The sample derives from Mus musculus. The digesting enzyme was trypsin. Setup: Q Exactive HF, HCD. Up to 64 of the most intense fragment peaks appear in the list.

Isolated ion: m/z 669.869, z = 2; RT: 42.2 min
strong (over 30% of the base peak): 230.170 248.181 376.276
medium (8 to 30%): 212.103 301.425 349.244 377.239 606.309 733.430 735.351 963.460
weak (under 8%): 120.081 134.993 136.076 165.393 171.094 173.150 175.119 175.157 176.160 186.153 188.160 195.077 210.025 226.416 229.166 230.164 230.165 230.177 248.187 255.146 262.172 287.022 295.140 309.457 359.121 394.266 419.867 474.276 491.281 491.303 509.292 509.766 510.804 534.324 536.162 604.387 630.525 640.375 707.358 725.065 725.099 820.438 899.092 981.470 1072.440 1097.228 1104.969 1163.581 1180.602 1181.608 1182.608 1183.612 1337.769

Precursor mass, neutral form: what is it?
Using (m/z − 1.00728) × 2, the mass is 1337.723 Da.

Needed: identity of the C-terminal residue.
Residue: lysine (K).

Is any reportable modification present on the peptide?
Yes, the peptide bears a TMT 6/10/11-plex tag on the N-terminus and a TMT 6/10/11-plex tag on K7.

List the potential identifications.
{"[+229.1629]-FNDEIDK[+229.1629]": "firm"}

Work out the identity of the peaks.
120.081 [immonium F], 230.170 [tag ion], 349.244 [a1], 359.121 [int NDE], 376.276 [y1], 377.239 [b1], 474.276 [y2-17], 491.281 [b2], 491.303 [y2], 604.387 [y3], 606.309 [b3], 707.358 [a4], 733.430 [y4], 735.351 [b4], 963.460 [b6]

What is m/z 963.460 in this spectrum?
What appears at m/z 963.460 is b6, namely the first 6 residues (FNDEID), charge 1+.

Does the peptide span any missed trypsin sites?
It has none.